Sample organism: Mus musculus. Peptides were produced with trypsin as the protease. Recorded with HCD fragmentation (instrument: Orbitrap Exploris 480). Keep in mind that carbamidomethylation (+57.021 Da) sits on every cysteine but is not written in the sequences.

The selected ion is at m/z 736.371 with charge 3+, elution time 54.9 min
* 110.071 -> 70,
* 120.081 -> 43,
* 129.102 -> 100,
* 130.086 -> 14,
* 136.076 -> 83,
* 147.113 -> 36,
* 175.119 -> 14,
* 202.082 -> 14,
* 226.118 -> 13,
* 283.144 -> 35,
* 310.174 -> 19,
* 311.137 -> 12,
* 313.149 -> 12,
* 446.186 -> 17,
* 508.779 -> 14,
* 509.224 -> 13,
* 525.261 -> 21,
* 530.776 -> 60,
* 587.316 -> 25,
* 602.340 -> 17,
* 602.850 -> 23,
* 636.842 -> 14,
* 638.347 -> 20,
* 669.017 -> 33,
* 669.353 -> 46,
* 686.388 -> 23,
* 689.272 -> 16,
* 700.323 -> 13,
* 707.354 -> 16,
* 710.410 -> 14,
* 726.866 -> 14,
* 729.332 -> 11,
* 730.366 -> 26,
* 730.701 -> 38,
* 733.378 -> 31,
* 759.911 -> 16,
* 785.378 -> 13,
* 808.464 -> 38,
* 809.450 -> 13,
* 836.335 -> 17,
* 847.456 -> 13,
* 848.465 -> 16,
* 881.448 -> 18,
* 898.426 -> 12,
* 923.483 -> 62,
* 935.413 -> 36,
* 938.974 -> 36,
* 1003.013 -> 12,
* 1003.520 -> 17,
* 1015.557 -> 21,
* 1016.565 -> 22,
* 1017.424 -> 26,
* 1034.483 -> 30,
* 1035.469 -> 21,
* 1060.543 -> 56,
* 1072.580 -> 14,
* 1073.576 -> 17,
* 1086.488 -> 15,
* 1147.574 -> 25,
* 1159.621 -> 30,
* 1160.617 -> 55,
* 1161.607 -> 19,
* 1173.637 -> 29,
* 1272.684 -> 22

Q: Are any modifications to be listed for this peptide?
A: Yes. Modification entry: deamidation on N12.

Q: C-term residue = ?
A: Lysine, written K.

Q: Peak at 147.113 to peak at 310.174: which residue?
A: The spacing comes out at 163.061. That corresponds to tyrosine (Y), residue mass 163.063.

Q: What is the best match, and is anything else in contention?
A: SDKDNEFVVIHN[Deamidated]GIITNYK
Confidence in the match: 99%

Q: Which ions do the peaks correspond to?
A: y1 = 147.113 | y2 = 310.174 | y4 = 525.261 | y5 = 638.347 | y7 = 808.464 | y8 = 923.483 | y9 = 1060.543 | y9(2+) = 530.776 | y10 = 1173.637 | y10(2+) = 587.316 | y11 = 1272.684 | y11(2+) = 636.842 | y12(2+) = 686.388 | y13(2+) = 759.911 | y15(2+) = 881.448 | y16(2+) = 938.974 | y17(2+) = 1003.013 | y17(3+) = 669.017 | y18(3+) = 707.354 | b4 = 446.186 | b6 = 689.272 | b7 = 836.335 | b8 = 935.413 | b9 = 1034.483 | b10 = 1147.574 | b12(2+) = 700.323 | b14(2+) = 785.378 | y1-18 = 129.102 | y1-17 = 130.086 | b3-18 = 313.149 | b9-17(2+) = 509.224 | precursor-18(3+) = 730.366 | precursor-17(3+) = 730.701 | imm. H = 110.071 | imm. F = 120.081 | imm. Y = 136.076 | y17(3+)+i = 669.353 | y17(2+)+i = 1003.520